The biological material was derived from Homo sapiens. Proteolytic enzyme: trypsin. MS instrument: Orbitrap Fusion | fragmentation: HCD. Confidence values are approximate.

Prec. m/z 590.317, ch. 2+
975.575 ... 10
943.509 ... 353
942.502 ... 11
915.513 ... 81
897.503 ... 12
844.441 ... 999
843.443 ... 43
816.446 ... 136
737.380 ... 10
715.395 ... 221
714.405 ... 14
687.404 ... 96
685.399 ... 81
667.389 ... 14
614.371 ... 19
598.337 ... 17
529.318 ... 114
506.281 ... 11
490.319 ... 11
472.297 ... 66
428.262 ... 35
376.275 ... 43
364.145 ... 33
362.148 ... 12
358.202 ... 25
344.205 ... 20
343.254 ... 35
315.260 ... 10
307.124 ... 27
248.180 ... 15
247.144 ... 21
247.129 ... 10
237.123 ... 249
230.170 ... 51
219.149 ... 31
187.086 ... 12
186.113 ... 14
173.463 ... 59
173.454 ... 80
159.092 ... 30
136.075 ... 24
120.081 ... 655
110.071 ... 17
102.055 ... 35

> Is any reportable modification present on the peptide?
Yes - a TMT 6/10/11-plex tag on the N-terminus.

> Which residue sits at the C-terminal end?
Alanine [A].

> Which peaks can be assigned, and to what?
mz,ion
237.123,y2+
343.254,b1+
472.297,b2+
529.318,b3+
715.395,b4+
844.441,b5+
943.509,b6+
315.260,a1+
687.404,a4+
816.446,a5+
915.513,a6+
219.149,VF-CO internal
247.144,VF internal
102.055,imm E
120.081,imm F
159.092,imm W
230.170,whole tag

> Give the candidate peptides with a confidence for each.
  (tmt)-LEGWEVFA - 0.98